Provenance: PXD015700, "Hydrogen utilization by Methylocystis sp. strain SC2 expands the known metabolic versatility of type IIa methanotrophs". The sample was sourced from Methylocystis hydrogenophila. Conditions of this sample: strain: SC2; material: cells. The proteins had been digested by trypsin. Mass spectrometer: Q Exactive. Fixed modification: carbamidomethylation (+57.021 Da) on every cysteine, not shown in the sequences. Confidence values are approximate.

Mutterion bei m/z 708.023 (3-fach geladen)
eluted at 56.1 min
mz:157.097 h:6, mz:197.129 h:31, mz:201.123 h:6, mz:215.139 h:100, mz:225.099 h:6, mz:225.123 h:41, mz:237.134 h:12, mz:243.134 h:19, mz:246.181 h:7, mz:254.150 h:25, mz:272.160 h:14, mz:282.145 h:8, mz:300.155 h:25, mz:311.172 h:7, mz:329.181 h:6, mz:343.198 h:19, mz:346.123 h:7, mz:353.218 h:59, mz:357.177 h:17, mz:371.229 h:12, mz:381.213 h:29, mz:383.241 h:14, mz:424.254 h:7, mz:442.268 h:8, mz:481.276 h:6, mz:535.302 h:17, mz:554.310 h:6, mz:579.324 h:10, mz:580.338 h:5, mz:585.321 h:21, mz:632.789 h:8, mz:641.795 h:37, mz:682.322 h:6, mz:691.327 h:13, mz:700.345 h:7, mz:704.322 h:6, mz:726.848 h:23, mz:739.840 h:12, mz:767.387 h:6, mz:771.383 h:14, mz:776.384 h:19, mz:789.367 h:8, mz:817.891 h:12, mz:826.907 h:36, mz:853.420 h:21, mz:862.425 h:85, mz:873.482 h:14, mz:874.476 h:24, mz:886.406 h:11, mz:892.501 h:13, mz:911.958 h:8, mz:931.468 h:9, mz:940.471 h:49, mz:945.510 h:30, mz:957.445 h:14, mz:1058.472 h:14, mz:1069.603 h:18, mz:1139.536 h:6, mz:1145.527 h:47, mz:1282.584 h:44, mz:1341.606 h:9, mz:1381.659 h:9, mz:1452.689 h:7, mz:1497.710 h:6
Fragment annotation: 157.10: internal-GV | 201.12: internal-TV | 215.14: a2 | 225.10: internal-HS | 225.12: b2-H2O | 237.13: internal-VH | 243.13: b2 | 246.18: y2 | 272.16: a3 | 282.15: b3-H2O | 300.16: b3 | 329.18: internal-GVAT | 343.20: internal-ATVA | 371.23: internal-VATV | 381.21: b4-H2O | 383.24: y3 | 585.32: y5 | 632.79: y12-H2O++ | 641.80: y12++ | 691.33: y13++ | 700.35: y6 | 726.85: y14++ | 771.38: y7 | 776.38: y15++ | 826.91: y16++ | 853.42: y17-H2O++ | 862.43: y17++ | 886.41: y8 | 911.96: y18++ | 931.47: y19-H2O++ | 940.47: y19++ | 957.45: y9 | 1145.53: y11 | 1282.58: y12 | 1381.66: y13 | 1452.69: y14
Candidate sequences: {"ELGVATVAVHSTADADAMHVK": "99%"}
Elemental formula: C90H148N26O31S
Calculated monoisotopic mass: 2121.0525 Da
Bond coverage: 16 of 20
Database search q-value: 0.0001
Protein match: Biotin carboxylase (accC, A0ABX6EGJ5)
Position in protein: 23-43